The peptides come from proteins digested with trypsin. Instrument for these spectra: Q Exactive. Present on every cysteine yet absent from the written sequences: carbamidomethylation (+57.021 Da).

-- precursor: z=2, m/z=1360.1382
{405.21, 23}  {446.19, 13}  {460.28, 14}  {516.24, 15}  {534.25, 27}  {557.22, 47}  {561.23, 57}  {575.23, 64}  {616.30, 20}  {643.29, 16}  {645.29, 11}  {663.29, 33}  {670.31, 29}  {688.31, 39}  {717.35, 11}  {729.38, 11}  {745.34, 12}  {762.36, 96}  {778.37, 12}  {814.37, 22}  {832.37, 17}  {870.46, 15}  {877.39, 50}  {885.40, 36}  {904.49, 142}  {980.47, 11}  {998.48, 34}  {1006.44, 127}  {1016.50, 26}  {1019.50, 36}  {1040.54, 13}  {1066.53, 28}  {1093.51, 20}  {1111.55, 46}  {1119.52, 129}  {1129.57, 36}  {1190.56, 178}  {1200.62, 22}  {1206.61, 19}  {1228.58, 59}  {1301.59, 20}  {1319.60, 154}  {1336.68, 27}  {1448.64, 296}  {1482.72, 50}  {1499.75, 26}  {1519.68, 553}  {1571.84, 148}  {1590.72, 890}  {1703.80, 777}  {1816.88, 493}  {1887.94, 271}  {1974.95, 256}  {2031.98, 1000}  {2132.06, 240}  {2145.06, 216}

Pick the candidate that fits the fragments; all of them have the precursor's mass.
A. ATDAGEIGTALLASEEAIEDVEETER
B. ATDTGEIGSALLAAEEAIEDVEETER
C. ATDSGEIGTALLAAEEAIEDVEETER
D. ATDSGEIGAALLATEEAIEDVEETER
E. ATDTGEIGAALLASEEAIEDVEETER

B, ATDTGEIGSALLAAEEAIEDVEETER. Series b and y, matched ions: 10 for A, 26 for B, 19 for C, 10 for D and 18 for E.

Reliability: very likely, 90%
Marked peaks:
405.21: y3
534.25: y4
663.29: y5
762.36: y6
877.39: y7
1006.44: y8
1119.52: y9
1190.56: y10
1319.60: y11
1448.64: y12
1519.68: y13
1590.72: y14
1703.80: y15
1816.88: y16
1887.94: y17
1974.95: y18
2031.98: y19
2145.06: y20
446.19: b5
575.23: b6
688.31: b7
745.34: b8
832.37: b9
1016.50: b11
1129.57: b12
1200.62: b13
516.24: y4-H2O
645.29: y5-H2O
1301.59: y11-H2O
557.22: b6-H2O
670.31: b7-H2O
814.37: b9-H2O
885.40: b10-H2O
998.48: b11-H2O
1111.55: b12-H2O